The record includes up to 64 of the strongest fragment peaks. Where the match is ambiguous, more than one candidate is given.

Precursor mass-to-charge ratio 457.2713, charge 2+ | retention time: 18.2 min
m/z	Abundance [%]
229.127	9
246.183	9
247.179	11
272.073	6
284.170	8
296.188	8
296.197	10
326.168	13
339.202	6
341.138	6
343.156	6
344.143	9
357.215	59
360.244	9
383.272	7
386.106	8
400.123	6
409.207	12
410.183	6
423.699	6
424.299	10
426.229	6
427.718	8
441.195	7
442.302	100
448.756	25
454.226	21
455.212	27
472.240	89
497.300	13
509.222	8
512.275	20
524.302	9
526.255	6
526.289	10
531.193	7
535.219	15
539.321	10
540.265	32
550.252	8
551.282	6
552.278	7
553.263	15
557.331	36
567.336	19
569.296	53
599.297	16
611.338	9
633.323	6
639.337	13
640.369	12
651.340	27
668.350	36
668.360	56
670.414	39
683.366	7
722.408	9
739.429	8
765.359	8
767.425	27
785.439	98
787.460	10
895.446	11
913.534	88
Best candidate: KDIDPVVK
Confidence: 99%
Alternative assignments: none in contention
Elemental formula: C41H72N10O13; Matched intensity: 66%; Backbone bonds with an ion: 7 of 7; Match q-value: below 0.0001; From protein: Phosphonates-binding protein (CCNA_00367, A0A0H3C4D8); Location: 240-247; Protein's organism: Caulobacter vibrioides; Order not shown by the fragments: none
Labelled peaks:
ion	m/z
y2	246.183
y4	442.302
y5	557.331
y6	670.414
y7	785.439
b3	357.215
b4	472.240
b5	569.296
b6	668.360
b7	767.425
y5-H2O	539.321
b3-H2O	339.202
b4-H2O	454.226
b4-NH3	455.212
b5-H2O	551.282
b6-NH3	651.340
b6-NH3++	326.168
a6	640.369
precursor-NH3++	448.756
precursor	913.534
int. PVV	296.197
int. DID	344.143
int. DIDP	441.195

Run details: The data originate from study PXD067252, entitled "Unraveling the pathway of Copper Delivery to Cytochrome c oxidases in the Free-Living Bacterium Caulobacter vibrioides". Sample: Caulobacter vibrioides NA1000. Conditions of this sample: strain: NA1000; material: whole cells. Proteins were proteolysed with trypsin. The experiment used timsTOF Pro as its mass spectrometer.